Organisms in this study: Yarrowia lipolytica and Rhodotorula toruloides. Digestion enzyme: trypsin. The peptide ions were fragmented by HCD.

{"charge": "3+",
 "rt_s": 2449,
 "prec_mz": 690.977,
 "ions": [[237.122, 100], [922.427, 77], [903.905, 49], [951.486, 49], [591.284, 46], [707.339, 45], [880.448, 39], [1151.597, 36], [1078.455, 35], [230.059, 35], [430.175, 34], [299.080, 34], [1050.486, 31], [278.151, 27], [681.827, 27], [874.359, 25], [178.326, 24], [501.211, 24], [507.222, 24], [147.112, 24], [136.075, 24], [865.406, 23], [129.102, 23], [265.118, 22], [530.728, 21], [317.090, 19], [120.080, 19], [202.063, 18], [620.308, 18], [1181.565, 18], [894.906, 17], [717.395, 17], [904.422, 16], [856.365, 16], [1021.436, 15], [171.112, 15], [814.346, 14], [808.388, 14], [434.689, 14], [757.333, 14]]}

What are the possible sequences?
1. TYAGEHGGTFGAGGTSINDMK (confidence 0.99)

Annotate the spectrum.
120.080 (Imm-F) | 129.102 (y1-H2O) | 136.075 (Imm-Y) | 147.112 (y1) | 237.122 (a2) | 265.118 (b2) | 278.151 (y2) | 507.222 (y4) | 530.728 (b11-H2O++) | 620.308 (y5) | 707.339 (y6) | 808.388 (y7) | 865.406 (y8) | 874.359 (b9) | 894.906 (y19-H2O++) | 903.905 (y19++) | 904.422 (y9-H2O) | 922.427 (y9) | 1021.436 (b10) | 1050.486 (y11) | 1078.455 (b11)

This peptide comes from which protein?
BY PROTMAP: gi|472587294|gb|EMS24793.1| Sec1 family protein [Rhodosporidium toruloides NP11] gi|647401221|emb|CDR47304.1| RHTO0S14e01970g1_1 [Rhodosporidium toruloides] (FGENESH: predicted gene_2.581, A0A0K3CEC5, Rhodotorula toruloides), residues 347 to 367.